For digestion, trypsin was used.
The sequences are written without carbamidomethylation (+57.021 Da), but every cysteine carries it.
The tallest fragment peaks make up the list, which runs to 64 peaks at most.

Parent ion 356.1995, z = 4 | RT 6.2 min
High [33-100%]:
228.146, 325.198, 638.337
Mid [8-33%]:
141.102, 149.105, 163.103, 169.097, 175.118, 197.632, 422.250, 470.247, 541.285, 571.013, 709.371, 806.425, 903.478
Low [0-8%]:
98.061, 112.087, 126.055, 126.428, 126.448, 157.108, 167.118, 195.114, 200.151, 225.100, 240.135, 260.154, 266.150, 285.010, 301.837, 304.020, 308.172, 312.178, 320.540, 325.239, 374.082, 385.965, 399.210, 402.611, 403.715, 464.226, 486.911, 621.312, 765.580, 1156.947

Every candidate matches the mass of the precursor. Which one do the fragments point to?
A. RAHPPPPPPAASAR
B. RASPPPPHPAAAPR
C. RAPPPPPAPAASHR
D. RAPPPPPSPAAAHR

Selected: C, RAPPPPPAPAASHR.

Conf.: 99%
Fragment matches: 112.087 = Imm-R-NH3, 141.102 = internal AP-CO, 157.108 = y1-H2O, 163.103 = b3++, 167.118 = internal PP-CO, 169.097 = internal AP, 175.118 = y1, 195.114 = internal PP, 200.151 = a2, 225.100 = internal SH, 228.146 = b2, 240.135 = internal APA, 260.154 = b5++, 266.150 = internal APP, 308.172 = b3-NH3, 312.178 = y2, 325.198 = b3, 399.210 = y3, 403.715 = y8++, 422.250 = b4, 464.226 = internal PAASH, 470.247 = y4, 541.285 = y5, 621.312 = y6-NH3, 638.337 = y6, 709.371 = y7, 806.425 = y8, 903.478 = y9